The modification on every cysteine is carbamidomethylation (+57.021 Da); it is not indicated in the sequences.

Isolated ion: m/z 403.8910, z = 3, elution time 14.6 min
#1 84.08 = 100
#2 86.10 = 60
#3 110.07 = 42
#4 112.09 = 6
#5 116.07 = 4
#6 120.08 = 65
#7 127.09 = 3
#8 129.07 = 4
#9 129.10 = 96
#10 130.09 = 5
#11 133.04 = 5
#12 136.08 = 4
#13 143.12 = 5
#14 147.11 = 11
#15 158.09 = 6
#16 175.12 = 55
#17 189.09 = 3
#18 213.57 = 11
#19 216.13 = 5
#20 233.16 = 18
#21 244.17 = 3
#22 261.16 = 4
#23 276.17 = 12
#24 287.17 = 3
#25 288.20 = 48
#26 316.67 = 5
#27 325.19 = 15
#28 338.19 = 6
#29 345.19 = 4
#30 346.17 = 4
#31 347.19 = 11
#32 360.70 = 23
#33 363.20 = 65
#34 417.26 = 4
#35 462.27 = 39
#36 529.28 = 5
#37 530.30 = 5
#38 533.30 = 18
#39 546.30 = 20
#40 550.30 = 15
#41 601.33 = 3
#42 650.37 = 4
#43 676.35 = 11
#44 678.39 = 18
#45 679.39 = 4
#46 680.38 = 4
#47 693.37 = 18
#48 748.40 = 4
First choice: SKKGEFAVSTR
Est. probability: 0.98
Modifications: none
Calculated mass: 1208.6513 Da
Precursor error: -0.1 ppm
Intensity explained: 44%
Bonds covered: 7 of 10
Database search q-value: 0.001
From protein: DH domain-containing protein (DPMN_124233, A0A9D4JS03)
Residues: 523-533
Observed mass: 1208.651 Da
Order not shown by the fragments: S1-K2, K3-E5
Peak annotations: Imm-K-NH3 84.08, Imm-R-NH3 112.09, Imm-F 120.08, y1-NH3 158.09, y1 175.12, b2 216.13, y2 276.17, y3-H2O 345.19, y3-NH3 346.17, y3 363.20, y4 462.27, b5 530.30, y5 533.30, y6 680.38, b7 748.40

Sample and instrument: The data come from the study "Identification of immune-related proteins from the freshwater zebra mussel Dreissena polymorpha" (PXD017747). Sample organism: Dreissena polymorpha. The proteins underwent trypsin digestion. Acquisition instrument: Q Exactive HF.